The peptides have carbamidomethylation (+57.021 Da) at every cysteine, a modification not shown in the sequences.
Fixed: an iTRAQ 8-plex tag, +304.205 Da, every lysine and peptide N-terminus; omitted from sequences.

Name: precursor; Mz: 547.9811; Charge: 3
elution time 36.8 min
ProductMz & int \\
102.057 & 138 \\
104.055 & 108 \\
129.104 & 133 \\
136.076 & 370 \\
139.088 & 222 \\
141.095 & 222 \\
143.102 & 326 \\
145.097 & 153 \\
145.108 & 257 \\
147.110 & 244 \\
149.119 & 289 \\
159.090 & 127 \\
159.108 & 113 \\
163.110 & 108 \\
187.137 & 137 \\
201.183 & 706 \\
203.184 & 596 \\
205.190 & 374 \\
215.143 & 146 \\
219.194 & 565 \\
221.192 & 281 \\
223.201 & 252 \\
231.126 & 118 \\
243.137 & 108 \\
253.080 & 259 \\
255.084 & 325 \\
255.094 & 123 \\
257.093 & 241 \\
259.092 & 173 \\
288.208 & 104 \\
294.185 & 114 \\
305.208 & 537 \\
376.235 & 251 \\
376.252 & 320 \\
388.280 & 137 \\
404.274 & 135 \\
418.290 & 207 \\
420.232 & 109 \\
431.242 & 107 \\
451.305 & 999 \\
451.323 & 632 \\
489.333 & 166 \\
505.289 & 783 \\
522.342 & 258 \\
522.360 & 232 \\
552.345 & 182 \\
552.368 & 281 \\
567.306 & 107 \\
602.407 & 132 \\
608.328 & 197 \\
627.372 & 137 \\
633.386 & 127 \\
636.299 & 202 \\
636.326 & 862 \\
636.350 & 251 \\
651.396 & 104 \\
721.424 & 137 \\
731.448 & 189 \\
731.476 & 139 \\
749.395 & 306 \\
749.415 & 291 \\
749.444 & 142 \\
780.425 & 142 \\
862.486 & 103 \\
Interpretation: AEMLLEEAK
Conf.: near certain
Mods: only the fixed ones; Chemical formula: C58[13C]14H124N16[15N]2O22S; Monoisotopic mass: 1640.9269 Da; Share of listed intensity explained: 25%; Bond coverage: 8 of 8; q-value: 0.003; From protein: Laminin subunit beta 1 (LAMB1, A0ABI7X5Y1); Location: 1571-1579; Species: Felis catus; Measured neutral mass: 1640.921 Da; Order taken from the database: none
Fragment annotation:
- 104.055: immonium M
- 376.252: b1
- 451.323: y1
- 505.289: b2
- 522.360: y2
- 608.328: a3
- 633.386: y3-H2O
- 636.326: b3
- 651.396: y3
- 721.424: a4
- 749.415: b4
- 780.425: y4
- 862.486: b5

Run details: The material is from Felis catus. Experimental condition: time: 7 days post-infection. Cleavage enzyme: trypsin. Recorded on TripleTOF 5600.